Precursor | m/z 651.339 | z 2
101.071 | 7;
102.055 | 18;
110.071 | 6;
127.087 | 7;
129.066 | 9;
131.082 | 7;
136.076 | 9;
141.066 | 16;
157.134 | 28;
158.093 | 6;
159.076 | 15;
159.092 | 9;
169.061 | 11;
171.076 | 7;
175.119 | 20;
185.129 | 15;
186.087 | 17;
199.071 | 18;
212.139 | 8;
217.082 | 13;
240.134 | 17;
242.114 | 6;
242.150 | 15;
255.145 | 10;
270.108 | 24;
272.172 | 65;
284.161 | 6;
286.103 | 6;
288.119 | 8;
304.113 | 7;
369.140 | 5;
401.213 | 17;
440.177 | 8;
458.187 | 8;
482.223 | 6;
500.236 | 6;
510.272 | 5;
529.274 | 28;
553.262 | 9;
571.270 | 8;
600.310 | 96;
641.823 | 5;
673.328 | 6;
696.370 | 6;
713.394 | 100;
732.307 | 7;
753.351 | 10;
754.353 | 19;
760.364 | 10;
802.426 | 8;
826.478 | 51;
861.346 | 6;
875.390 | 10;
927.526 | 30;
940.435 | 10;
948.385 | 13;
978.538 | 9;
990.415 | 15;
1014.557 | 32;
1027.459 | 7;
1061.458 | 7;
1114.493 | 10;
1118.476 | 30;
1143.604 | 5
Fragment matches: 175.12 = y1 +R, 272.17 = y2 +P, 401.21 = y3 +E, 529.27 = y4 +Q, 600.31 = y5 +A, 713.39 = y6 +L, 826.48 = y7 +L, 927.53 = y8 +T, 1014.56 = y9 +S, 1143.60 = y10 +E, 159.08 = b2 +AS, 288.12 = b3 +E, 158.09 = y1-NH3, 255.15 = y2-NH3, 696.37 = y6-NH3, 141.07 = b2-H2O, 270.11 = b3-H2O, 458.19 = b5-H2O, 571.27 = b6-H2O, 131.08 = a2, 157.13 = int. LA-CO, 185.13 = int. LA, 199.07 = int. SE-H2O, 217.08 = int. SE, 286.10 = int. SES-H2O, 304.11 = int. SES, 101.07 = imm(Q), 102.06 = imm(E)
Peptide matches:
* ASESTLLAQEPR (high)
Formula: C54H92N16O21
Theoretical neutral mass: 1300.6623 Da
Share of listed intensity explained: 66%
Protein: Isoleucine--tRNA ligase, mitochondrial (IARS2, Q9NSE4)
Position in protein: 936-947
Order not shown by the fragments: A1-S2

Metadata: Sampled organism(s): Homo sapiens. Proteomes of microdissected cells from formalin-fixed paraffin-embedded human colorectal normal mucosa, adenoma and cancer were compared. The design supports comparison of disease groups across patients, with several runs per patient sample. Acquired with HCD fragmentation.